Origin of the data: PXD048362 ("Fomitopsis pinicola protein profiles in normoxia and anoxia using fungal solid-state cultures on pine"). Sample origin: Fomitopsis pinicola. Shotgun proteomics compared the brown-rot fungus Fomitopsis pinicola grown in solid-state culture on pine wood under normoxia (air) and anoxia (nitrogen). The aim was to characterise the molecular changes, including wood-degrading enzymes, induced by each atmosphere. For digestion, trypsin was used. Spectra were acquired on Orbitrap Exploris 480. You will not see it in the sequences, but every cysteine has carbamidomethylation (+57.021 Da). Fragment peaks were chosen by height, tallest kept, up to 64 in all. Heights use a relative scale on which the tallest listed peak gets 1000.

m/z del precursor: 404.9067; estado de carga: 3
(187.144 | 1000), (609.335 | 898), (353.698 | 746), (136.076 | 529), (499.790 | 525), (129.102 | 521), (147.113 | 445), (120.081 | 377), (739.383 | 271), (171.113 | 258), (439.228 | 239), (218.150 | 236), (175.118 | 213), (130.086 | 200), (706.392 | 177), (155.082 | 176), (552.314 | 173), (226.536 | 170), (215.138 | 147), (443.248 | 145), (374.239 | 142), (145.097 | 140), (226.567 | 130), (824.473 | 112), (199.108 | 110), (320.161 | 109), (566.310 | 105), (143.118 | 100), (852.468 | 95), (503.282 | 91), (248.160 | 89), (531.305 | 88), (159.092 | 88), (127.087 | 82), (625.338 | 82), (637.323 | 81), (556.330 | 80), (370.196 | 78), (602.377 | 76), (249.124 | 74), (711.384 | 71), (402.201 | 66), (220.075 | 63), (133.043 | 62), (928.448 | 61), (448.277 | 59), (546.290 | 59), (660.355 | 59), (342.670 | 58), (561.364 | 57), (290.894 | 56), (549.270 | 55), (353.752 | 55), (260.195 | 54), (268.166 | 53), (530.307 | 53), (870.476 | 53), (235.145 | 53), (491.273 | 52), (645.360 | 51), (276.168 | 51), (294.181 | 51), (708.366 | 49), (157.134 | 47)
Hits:
1. TLLGRPSNNLK	0.99
Elemental formula: C52H93N17O16
Monoisotopic mass: 1211.6986 Da
Explained intensity: 31%
Bond coverage: 6 of 10
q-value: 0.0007
Order taken from the database: G4-N8
Ion assignments: [(187.144, "a2"), (499.790, "y9^2"), (129.102, "y1-H2O"), (147.113, "y1"), (130.086, "y1-NH3"), (215.138, "b2"), (443.248, "y8^2"), (374.239, "y3"), (556.330, "y10^2"), (260.195, "y2"), (491.273, "y9-NH3^2")]
Likely interfering peptide: TPGLYTR (2+, m/z 404.22): y1 175.118, b2 199.108, y2 276.168, y3 439.228, y4 552.314, y5 609.335, y6 706.392